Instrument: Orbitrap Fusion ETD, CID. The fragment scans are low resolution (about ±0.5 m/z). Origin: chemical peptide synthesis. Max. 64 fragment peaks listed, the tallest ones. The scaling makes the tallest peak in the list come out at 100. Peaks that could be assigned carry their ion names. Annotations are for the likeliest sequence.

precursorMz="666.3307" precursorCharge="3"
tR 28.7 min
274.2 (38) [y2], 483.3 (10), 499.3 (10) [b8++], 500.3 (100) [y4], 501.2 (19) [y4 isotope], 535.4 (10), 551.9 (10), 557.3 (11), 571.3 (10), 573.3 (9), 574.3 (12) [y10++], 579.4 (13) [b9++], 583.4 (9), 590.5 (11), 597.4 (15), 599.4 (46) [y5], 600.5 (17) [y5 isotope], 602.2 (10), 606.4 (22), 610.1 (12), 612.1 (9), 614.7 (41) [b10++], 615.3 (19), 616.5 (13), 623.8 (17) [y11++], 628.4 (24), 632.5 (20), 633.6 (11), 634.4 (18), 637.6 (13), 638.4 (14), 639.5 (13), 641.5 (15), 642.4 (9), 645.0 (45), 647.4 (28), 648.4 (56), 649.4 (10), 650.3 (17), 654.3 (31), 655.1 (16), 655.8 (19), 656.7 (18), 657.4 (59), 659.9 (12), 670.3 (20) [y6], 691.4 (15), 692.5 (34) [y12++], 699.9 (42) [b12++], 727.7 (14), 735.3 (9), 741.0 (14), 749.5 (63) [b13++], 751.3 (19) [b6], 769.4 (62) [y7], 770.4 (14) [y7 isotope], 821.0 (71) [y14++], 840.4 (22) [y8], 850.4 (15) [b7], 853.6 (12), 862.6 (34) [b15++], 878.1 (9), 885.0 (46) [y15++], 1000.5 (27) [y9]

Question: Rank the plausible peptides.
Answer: NNKWAHVM[Oxidation]C[Carbamidomethyl]AVAVPEVR, near certain, 99%